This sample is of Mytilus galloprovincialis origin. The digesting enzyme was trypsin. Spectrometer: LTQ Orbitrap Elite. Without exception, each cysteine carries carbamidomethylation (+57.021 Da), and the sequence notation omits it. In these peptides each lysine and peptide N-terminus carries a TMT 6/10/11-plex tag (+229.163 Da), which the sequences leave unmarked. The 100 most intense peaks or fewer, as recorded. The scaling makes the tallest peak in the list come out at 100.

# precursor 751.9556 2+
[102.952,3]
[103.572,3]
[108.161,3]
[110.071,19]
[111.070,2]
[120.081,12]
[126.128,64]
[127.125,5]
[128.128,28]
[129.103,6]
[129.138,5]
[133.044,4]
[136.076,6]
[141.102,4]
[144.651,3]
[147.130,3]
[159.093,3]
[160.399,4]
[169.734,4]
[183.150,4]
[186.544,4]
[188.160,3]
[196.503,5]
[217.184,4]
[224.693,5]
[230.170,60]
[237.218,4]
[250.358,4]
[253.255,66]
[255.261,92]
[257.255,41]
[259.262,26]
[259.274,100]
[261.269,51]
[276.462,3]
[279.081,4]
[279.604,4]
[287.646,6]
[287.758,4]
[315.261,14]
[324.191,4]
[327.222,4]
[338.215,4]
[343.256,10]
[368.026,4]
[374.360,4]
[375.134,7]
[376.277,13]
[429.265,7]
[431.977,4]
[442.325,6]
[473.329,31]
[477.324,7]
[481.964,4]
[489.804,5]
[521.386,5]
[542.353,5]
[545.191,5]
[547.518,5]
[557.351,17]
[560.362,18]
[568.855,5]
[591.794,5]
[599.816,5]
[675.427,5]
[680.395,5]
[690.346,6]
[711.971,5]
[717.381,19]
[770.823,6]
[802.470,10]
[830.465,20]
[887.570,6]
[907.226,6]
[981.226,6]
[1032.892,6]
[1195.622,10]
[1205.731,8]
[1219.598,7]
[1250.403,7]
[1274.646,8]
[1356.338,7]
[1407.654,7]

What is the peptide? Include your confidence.
IVDCIISPK
Match confidence: very strong
Lower-ranked matches: none found

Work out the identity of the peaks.
tag reporter	126.128
tag reporter	127.125
tag reporter	128.128
tag reporter	129.138
imm. C(cam)	133.044
intact tag	230.170
a1	315.261
b1	343.256
y1	376.277
b2	442.325
y2	473.329
y3-H2O	542.353
b3	557.351
y3	560.362
b4	717.381
a5	802.470
b5	830.465

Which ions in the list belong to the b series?
b1, b2, b3, b4 and b5.

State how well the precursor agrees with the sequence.
The theoretical value, m/z 751.9545, yields a relative error of +1.5 ppm.

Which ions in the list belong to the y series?
y1, y2 and y3.